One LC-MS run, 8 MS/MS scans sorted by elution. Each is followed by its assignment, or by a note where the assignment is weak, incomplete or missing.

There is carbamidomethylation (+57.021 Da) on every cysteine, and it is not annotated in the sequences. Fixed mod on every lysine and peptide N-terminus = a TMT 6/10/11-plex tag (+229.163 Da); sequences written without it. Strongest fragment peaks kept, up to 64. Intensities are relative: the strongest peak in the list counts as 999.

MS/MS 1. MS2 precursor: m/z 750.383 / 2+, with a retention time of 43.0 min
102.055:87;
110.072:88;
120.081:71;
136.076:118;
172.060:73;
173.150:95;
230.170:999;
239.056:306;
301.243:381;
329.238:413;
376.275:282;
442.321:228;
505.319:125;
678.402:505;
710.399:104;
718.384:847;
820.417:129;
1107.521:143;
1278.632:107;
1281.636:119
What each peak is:
| m/z | ion |
|---|---|
| 376.28 | y1+ |
| 505.32 | y2+ |
| 329.24 | b1+ |
| 442.32 | b2+ |
| 301.24 | a1+ |
| 718.38 | parent-CH4SO++ |
| 102.06 | immonium E |
| 136.08 | immonium Y |
| 230.17 | whole tag |
Suggested sequence: VLY(+79.97)YM(+15.99)EK - 55%; VLYY(+79.97)M(+15.99)EK - 40%
Organism: Homo sapiens

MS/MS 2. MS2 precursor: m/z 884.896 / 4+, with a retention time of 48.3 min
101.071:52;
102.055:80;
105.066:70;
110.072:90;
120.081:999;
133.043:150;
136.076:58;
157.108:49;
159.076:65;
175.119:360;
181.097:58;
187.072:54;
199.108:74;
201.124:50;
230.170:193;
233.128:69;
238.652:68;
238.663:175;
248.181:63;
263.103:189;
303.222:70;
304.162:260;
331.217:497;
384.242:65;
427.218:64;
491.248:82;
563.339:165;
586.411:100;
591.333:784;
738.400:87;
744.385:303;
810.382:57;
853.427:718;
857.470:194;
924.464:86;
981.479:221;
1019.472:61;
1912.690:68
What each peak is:
| m/z | ion |
|---|---|
| 175.12 | y1+ |
| 304.16 | y2+ |
| 744.39 | y6+ |
| 857.47 | y7+ |
| 810.38 | y12++ |
| 331.22 | b1+ |
| 591.33 | b3+ |
| 738.40 | b4+ |
| 853.43 | b5+ |
| 924.46 | b6+ |
| 981.48 | b7+ |
| 157.11 | y1-H2O+ |
| 303.22 | a1+ |
| 563.34 | a3+ |
| 159.08 | internal AS |
| 181.10 | internal PT-H2O |
| 187.07 | internal DA |
| 199.11 | internal PT |
| 263.10 | internal FD |
| 101.07 | immonium Q |
| 102.06 | immonium E |
| 110.07 | immonium H |
| 120.08 | immonium F |
| 133.04 | immonium C(cam) |
| 136.08 | immonium Y |
| 230.17 | whole tag |
Suggested sequence: TPYFDAGASCTEQEMPRY(+79.97)HELPTLEER - 70%; TPYFDAGAS(+79.97)CTEQEMPRYHELPTLEER - 10%; TPYFDAGASCT(+79.97)EQEMPRYHELPTLEER - 5%
Organism: Homo sapiens

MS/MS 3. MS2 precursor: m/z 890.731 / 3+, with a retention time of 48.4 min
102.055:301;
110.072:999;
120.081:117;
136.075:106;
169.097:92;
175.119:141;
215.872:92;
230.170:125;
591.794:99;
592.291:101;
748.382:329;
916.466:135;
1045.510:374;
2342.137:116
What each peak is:
| m/z | ion |
|---|---|
| 175.12 | y1+ |
| 748.38 | b5+ |
| 916.47 | b7+ |
| 1045.51 | b8+ |
| 591.79 | b9++ |
| 169.10 | internal PA |
| 102.06 | immonium E |
| 110.07 | immonium H |
| 120.08 | immonium F |
| 136.08 | immonium Y |
| 230.17 | whole tag |
| 592.29 | b9++ iso1 |
Suggested sequence: GLCTSPAEHQY(+79.97)FMTEYVATR - 45%; GLCTSPAEHQYFMTEY(+79.97)VATR - 35%; GLCTSPAEHQYFMTEYVAT(+79.97)R - 5%; GLCTSPAEHQYFMT(+79.97)EYVATR - 5%
Organism: Homo sapiens

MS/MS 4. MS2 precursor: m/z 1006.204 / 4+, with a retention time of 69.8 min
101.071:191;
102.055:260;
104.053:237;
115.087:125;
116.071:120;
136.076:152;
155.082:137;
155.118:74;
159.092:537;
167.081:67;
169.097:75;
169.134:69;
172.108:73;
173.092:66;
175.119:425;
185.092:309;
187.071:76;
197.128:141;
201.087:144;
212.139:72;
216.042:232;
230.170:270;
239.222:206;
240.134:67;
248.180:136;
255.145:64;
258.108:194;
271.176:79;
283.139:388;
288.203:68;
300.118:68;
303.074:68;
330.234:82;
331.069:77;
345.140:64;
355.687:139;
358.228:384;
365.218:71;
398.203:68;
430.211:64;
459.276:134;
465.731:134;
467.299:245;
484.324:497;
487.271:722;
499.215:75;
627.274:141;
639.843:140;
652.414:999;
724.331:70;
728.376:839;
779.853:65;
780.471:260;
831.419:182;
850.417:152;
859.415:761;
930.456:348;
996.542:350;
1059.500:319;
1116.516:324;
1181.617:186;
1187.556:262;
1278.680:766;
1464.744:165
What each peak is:
| m/z | ion |
|---|---|
| 175.12 | y1+ |
| 288.20 | y2+ |
| 484.32 | y4+ |
| 652.41 | y6+ |
| 780.47 | y7+ |
| 996.54 | y9+ |
| 1181.62 | y11+ |
| 1278.68 | y12+ |
| 639.84 | y12++ |
| 358.23 | b1+ |
| 487.27 | b2+ |
| 728.38 | b5+ |
| 859.42 | b6+ |
| 930.46 | b7+ |
| 1059.50 | b8+ |
| 1116.52 | b9+ |
| 1187.56 | b10+ |
| 271.18 | y2-NH3+ |
| 467.30 | y4-NH3+ |
| 330.23 | a1+ |
| 459.28 | a2+ |
| 831.42 | a6+ |
| 155.08 | internal PG |
| 167.08 | internal PS-H2O |
| 169.10 | internal PA |
| 169.13 | internal PV-CO |
| 173.09 | internal AE-CO |
| 185.09 | internal PS |
| 187.07 | internal EG |
| 197.13 | internal PV |
| 201.09 | internal AE |
| 258.11 | internal EQ |
| 283.14 | internal PGQ |
| 303.07 | internal SY(+79.97)-CO |
| 331.07 | internal SY(+79.97) |
| 345.14 | internal QSE |
| 365.22 | internal PAPV |
| 499.22 | internal PGQSE |
| 627.27 | internal PGQSEQ |
| 101.07 | immonium Q |
| 102.06 | immonium E |
| 104.05 | immonium M |
| 136.08 | immonium Y |
| 159.09 | immonium W |
| 216.04 | immonium Y(ph) |
| 230.17 | whole tag |
Suggested sequence: QEPSGMAEGAT(+79.97)TTDVDAGSLSY(+79.97)WPGQSEQPAPVLR - 10%; QEPSGMAEGATT(+79.97)TDVDAGSLSY(+79.97)WPGQSEQPAPVLR - 10%; QEPSGMAEGATTT(+79.97)DVDAGSLSY(+79.97)WPGQSEQPAPVLR - 10%; QEPSGMAEGATTTDVDAGS(+79.97)LSY(+79.97)WPGQSEQPAPVLR - 10%; none of these - 60%

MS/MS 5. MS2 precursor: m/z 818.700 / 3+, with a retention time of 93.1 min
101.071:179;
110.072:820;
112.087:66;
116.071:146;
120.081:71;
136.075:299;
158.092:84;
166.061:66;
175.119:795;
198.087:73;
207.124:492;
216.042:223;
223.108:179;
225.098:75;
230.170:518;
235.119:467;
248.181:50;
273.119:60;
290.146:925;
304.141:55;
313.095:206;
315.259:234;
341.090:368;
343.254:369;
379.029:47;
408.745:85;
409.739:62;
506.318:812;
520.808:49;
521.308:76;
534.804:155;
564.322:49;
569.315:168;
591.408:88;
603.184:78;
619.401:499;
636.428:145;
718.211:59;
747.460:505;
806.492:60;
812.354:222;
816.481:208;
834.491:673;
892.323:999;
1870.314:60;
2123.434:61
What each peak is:
| m/z | ion |
|---|---|
| 175.12 | y1+ |
| 290.15 | y2+ |
| 892.32 | y6+ |
| 343.25 | b1+ |
| 506.32 | b2+ |
| 619.40 | b3+ |
| 747.46 | b4+ |
| 834.49 | b5+ |
| 534.80 | b7++ |
| 158.09 | y1-NH3+ |
| 273.12 | y2-NH3+ |
| 816.48 | b5-H2O+ |
| 569.32 | b8-H2O++ |
| 315.26 | a1+ |
| 591.41 | a3+ |
| 806.49 | a5+ |
| 207.12 | internal PH-CO |
| 225.10 | internal HS |
| 235.12 | internal PH |
| 313.10 | internal PY(+79.97)-CO |
| 341.09 | internal PY(+79.97) |
| 603.18 | internal DPY(+79.97)F |
| 718.21 | internal PY(+79.97)FDD |
| 101.07 | immonium Q |
| 110.07 | immonium H |
| 112.09 | immonium R-NH3 |
| 120.08 | immonium F |
| 136.08 | immonium Y |
| 216.04 | immonium Y(ph) |
| 230.17 | whole tag |
Suggested sequence: LYLQSPHSYEDPY(+79.97)FDDR - 35%; LYLQSPHS(+79.97)YEDPYFDDR - 35%; LYLQSPHSY(+79.97)EDPYFDDR - 30%
Organism: Homo sapiens

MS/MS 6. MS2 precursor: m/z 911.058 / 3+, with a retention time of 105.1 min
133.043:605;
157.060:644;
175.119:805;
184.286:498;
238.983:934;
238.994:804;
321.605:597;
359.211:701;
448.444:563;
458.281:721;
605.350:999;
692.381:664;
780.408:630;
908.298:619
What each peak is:
| m/z | ion |
|---|---|
| 175.12 | y1+ |
| 359.21 | b1+ |
| 458.28 | b2+ |
| 605.35 | b3+ |
| 692.38 | b4+ |
| 133.04 | immonium C(cam) |
Suggested sequence: EVFSSCSSEVVLSGDDEEY(+79.97)QR - 80%; none of these - 20%

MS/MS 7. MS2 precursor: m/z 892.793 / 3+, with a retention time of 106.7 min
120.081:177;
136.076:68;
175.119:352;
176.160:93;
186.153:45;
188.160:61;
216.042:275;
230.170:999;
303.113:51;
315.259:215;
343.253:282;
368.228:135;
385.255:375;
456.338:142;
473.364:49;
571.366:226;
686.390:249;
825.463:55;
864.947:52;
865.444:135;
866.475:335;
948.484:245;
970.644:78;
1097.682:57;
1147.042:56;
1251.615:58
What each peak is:
| m/z | ion |
|---|---|
| 175.12 | y1+ |
| 385.26 | y3+ |
| 864.95 | y13++ |
| 343.25 | b1+ |
| 456.34 | b2+ |
| 571.37 | b3+ |
| 686.39 | b4+ |
| 948.48 | b6+ |
| 1251.62 | b18++ |
| 368.23 | y3-NH3+ |
| 315.26 | a1+ |
| 120.08 | immonium F |
| 136.08 | immonium Y |
| 216.04 | immonium Y(ph) |
| 230.17 | whole tag |
Suggested sequence: LLDDFDGTY(+79.97)ETQGGKIPIR - 60%; LLDDFDGTYET(+79.97)QGGKIPIR - 20%; LLDDFDGT(+79.97)YETQGGKIPIR - 10%
Organism: Homo sapiens

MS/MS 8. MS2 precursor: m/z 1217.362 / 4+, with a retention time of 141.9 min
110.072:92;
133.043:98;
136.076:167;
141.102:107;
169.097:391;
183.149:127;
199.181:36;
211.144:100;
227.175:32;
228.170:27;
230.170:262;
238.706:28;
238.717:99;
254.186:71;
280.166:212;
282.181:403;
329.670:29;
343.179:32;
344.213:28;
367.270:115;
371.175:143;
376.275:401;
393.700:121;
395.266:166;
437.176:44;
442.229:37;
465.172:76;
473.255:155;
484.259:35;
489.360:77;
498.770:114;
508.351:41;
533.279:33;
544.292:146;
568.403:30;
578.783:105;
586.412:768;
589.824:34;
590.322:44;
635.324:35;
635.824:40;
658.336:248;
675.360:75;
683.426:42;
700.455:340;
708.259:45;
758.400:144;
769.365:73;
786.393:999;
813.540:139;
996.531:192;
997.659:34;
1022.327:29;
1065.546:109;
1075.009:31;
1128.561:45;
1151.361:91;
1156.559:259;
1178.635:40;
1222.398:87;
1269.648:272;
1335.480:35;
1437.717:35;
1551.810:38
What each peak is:
| m/z | ion |
|---|---|
| 376.28 | y1+ |
| 489.36 | y2+ |
| 586.41 | y3+ |
| 700.46 | y4+ |
| 813.54 | y5+ |
| 997.66 | y7+ |
| 344.21 | b1+ |
| 473.26 | b2+ |
| 544.29 | b3+ |
| 658.34 | b4+ |
| 786.39 | b5+ |
| 996.53 | b7+ |
| 1156.56 | b8+ |
| 1269.65 | b9+ |
| 568.40 | y3-H2O+ |
| 683.43 | y4-NH3+ |
| 769.37 | b5-NH3+ |
| 758.40 | a5+ |
| 1128.56 | a8+ |
| 141.10 | internal PA-CO |
| 169.10 | internal PA |
| 183.15 | internal PL-CO |
| 199.18 | internal LL-CO |
| 211.14 | internal PL |
| 227.18 | internal LL |
| 282.18 | internal LPA |
| 371.18 | internal PLC |
| 395.27 | internal LPAL |
| 465.17 | internal PDDH |
| 484.26 | internal PLCL |
| 508.35 | internal PALLI |
| 708.26 | internal PDDHQD |
| 110.07 | immonium H |
| 133.04 | immonium C(cam) |
| 136.08 | immonium Y |
| 230.17 | whole tag |
Suggested sequence: NEANQPLCLPALLIYTEASDYIPDDHQDY(+79.97)AEALINPIK - 30%; NEANQPLCLPALLIYTEASDY(+79.97)IPDDHQDYAEALINPIK - 30%; NEANQPLCLPALLIY(+79.97)TEASDYIPDDHQDYAEALINPIK - 20%; none of these - 20%

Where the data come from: Biological source: Homo sapiens. The study examines tyrosine kinase signaling networks downstream of HER2 inhibition in HER2-positive breast cancer cells, using a HER2-targeting DARPin, to look for a common adaptive response program. Phosphotyrosine peptides were enriched and quantified label-free by LC-MS. Recorded for this sample: material: epithelial cells; health: HER2-positive breast cancer; extract: phosphotyrosine immunoprecipitation and IMAC phosphopeptide enrichment. Digestion of the proteins employed trypsin. MS/MS on Q Exactive, fragmentation by HCD.